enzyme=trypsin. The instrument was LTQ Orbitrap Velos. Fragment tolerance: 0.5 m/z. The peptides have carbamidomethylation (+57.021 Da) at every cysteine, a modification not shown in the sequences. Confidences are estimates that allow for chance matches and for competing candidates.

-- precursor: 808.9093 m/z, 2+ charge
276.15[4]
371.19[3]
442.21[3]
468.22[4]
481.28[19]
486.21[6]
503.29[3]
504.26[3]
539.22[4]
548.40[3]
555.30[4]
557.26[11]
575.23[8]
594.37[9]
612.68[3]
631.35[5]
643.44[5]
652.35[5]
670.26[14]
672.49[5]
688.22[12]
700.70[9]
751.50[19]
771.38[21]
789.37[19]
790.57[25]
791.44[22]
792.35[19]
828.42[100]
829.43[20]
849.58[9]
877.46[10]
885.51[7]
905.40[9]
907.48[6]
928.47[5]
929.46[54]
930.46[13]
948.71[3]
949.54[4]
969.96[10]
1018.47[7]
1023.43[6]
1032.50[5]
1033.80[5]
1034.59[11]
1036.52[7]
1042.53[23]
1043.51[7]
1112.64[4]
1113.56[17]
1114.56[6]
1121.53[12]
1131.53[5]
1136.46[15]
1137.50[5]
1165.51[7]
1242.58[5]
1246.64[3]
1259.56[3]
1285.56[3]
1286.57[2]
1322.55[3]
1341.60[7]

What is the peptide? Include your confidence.
DTGTEALTPHIWNR[Label:13C(6)]
Est. probability: 99%

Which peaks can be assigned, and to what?
y3 (481.28), b5-H2O (486.21), b5 (504.26), b6-H2O or y9²⁺ (557.26), b6 (575.23), y4 (594.37), b7-H2O (670.26), y11²⁺ (672.49), b7 (688.22), y12²⁺ (700.70), y13²⁺ (751.50), b8-H2O (771.38), b8 (789.37), y6 (828.42), y6+i (829.43), y7 (929.46), y7+i (930.46), b10 (1023.43), y8 (1042.53), y8+i (1043.51), y9 (1113.56), y9+i (1114.56), b11 (1136.46), b11+i (1137.50), y10 (1242.58), b12 (1322.55)

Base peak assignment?
Identity of m/z 828.42: y6 - the last 6 residues (PHIWNR), charge 1+.

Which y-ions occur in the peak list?
y3, y4, y6, y7, y8, y9, y10, y11, y12 and y13.

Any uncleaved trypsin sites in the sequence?
None were missed.